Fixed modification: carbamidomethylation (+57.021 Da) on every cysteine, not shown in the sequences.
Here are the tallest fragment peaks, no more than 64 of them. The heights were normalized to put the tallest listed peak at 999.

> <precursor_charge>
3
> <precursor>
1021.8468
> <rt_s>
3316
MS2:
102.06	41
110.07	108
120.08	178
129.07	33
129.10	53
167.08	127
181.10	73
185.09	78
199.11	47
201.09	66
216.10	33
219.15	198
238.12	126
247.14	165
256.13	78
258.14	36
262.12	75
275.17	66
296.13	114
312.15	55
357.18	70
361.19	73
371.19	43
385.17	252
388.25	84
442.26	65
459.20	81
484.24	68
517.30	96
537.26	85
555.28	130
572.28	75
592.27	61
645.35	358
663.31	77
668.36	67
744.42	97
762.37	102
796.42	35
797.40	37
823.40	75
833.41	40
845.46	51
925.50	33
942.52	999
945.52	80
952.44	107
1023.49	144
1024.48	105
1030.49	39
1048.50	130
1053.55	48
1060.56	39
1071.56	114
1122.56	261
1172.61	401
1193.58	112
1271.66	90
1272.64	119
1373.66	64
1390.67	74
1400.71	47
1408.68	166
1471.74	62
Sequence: VFNPDIHEAVATNPSAEVTEPTVGAELQK, 99%
Mods: none
Formula: C134H211N35O47
Protein: Protein GrpE (grpE, A0AA87NVC7)
Residues the ladder does not order: V1-F2, P4-H7, T12-N13, P14-S15, G24-A25, Q28-K29
Identified fragments: {"102.06": "imm E", "110.07": "imm H", "120.08": "imm F", "129.07": "internal GA", "129.10": "y1-H2O", "167.08": "internal PS-H2O", "181.10": "internal PT-H2O", "185.09": "internal PS", "199.11": "internal PT", "201.09": "internal EA", "216.10": "internal TN", "219.15": "a2", "238.12": "internal PSA-H2O", "247.14": "b2", "256.13": "internal PSA", "258.14": "y2-NH3", "262.12": "internal FN", "275.17": "y2", "357.18": "internal VGAE", "361.19": "b3", "371.19": "internal ELQ", "385.17": "internal PSAE", "388.25": "y3", "484.24": "internal PSAEV", "517.30": "y4", "555.28": "internal PTVGAE", "592.27": "internal PDIHE", "645.35": "y6", "744.42": "y7", "823.40": "b7", "845.46": "y8", "925.50": "y9-NH3", "942.52": "y9", "952.44": "b8", "1023.49": "b9", "1053.55": "y10-H2O", "1071.56": "y10", "1122.56": "b10", "1172.61": "y11", "1193.58": "b11", "1271.66": "y12", "1390.67": "b13-H2O", "1400.71": "y13", "1408.68": "b13", "1471.74": "y14"}

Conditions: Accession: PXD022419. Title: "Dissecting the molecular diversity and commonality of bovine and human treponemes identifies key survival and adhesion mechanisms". Recorded for this sample: material: cell pellet. Digested with trypsin. The mass spectrometer used for acquisition was Q Exactive.